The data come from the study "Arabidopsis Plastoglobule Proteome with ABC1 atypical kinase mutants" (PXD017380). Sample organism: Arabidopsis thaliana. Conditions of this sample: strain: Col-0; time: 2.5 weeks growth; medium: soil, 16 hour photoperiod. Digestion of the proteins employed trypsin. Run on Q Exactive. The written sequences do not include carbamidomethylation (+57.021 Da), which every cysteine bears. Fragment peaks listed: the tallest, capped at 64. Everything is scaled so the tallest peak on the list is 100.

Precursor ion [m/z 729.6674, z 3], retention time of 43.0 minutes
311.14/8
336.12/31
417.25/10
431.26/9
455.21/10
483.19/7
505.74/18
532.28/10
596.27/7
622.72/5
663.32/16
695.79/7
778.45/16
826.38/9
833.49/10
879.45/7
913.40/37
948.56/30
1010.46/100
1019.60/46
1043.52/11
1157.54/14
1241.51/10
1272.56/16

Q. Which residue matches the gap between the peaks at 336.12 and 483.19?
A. For a gap of 147.07, the match is phenylalanine (F), with residue mass 147.07.

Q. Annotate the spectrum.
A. 1010.46 y9; 913.40 y8; 336.12 b3; 505.74 y9^2+; 663.32 y6; 1272.56 y11; 1157.54 y10; 532.28 y5; 417.25 y4; 826.38 y7; 483.19 b4; 596.27 b5

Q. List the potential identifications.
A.
* GDYFLVGYDFPSYMDAQAK 99%

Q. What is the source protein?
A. Alpha-glucan phosphorylase 2, cytosolic (PHS2, Q9SD76), residues 776 to 794 (shared; other genes: 2).